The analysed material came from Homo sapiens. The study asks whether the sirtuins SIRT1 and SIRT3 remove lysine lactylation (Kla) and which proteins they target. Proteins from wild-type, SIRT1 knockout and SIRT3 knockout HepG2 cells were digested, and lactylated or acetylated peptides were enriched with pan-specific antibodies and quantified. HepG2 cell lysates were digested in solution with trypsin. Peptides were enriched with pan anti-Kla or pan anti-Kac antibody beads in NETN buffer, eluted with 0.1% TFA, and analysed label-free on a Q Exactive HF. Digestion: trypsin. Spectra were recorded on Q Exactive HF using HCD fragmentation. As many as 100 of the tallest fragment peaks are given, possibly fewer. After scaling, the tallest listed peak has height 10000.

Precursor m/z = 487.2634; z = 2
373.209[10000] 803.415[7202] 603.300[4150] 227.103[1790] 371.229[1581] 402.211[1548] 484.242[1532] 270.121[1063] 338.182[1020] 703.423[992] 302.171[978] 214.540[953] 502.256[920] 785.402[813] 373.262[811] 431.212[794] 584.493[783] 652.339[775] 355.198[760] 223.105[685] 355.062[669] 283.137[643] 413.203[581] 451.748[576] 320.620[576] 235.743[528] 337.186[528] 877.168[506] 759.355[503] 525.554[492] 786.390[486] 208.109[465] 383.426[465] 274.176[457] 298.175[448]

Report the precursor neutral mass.
972.512 Da, calculated as (m/z − 1.00728) × 2.

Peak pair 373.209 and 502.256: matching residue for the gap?
The step is 129.047; glutamate (E) has residue mass 129.043 and matches it.

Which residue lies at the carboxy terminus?
Lysine, K.

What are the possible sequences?
AVK[Lactyl]TEPEK (confidence 90%)

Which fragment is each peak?
227.103 -> internal-EP | 274.176 -> internal-K[Lactyl]T-28 | 302.171 -> internal-K[Lactyl]T | 355.198 -> y3-18 | 371.229 -> b3 | 373.209 -> y3 | 402.211 -> y6(2+) | 413.203 -> internal-K[Lactyl]TE-18 | 431.212 -> internal-K[Lactyl]TE | 451.748 -> y7(2+) | 484.242 -> y4-18 | 502.256 -> y4 | 603.300 -> y5 | 785.402 -> y6-18 | 786.390 -> y6-17 | 803.415 -> y6